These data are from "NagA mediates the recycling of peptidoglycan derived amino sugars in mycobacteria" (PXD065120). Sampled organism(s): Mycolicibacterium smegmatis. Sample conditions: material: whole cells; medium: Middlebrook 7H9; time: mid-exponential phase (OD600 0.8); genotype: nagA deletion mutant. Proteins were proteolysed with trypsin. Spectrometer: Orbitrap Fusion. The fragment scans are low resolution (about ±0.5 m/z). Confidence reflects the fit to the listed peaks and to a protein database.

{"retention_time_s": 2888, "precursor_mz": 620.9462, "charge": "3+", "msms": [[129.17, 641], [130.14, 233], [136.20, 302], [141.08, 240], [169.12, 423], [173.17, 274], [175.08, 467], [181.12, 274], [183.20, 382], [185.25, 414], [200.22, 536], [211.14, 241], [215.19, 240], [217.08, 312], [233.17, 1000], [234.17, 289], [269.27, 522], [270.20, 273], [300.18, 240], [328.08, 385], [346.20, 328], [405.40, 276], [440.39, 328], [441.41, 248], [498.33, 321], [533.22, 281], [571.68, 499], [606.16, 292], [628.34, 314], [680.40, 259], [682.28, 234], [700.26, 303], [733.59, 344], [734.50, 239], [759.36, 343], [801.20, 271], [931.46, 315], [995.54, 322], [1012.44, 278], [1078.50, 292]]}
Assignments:
y1-H2O 129.17
a2 233.17
y6^2+ 405.40
y8^2+ 498.33
y4-H2O 533.22
y9^2+ 571.68
b5 606.16
y10^2+ 628.34
y5 680.40
y13^2+ 801.20
y8 995.54
Rank 1: M[Oxidation]IDETLFDAEEKM[Oxidation]EK (99%)
Mods: oxidation on M1 and oxidation on M13; Molecular formula: C78H125N17O31S2; Theoretical neutral mass: 1859.8169 Da; Precursor mass error: -0.1 ppm; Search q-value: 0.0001; From protein: Ribosome-recycling factor (frr, A0QVE0); Taxon: Mycolicibacterium smegmatis; Measured neutral mass: 1859.817 Da; Residues whose order the peaks leave open: M1-I2, D3-T5, D8-A9, E11-K15